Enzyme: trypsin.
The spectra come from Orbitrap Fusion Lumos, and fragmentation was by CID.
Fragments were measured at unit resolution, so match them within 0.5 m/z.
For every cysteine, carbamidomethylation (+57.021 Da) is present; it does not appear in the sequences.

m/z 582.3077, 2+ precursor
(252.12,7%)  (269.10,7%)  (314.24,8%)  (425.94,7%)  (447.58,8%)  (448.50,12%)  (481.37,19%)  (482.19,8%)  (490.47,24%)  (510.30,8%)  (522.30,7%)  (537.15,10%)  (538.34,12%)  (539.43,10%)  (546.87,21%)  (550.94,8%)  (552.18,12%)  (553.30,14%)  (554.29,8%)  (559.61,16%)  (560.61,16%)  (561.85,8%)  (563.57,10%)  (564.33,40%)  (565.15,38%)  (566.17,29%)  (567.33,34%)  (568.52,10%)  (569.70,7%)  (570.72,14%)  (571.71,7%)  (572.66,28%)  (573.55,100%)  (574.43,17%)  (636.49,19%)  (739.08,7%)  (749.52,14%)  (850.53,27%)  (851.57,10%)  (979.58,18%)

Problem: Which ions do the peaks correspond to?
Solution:
m/z 522.30: y4
m/z 636.49: y5 +N
m/z 749.52: y6 +L
m/z 850.53: y7 +T
m/z 425.94: y7 2+
m/z 979.58: y8 +E
m/z 490.47: y8 2+
m/z 546.87: y9 2+ +L
m/z 314.24: b3 +ALE
m/z 510.30: b5-H2O
m/z 573.55: p-H2O 2+
m/z 851.57: y7 iso1

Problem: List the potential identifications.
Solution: ALETLNSCKK, probability 0.99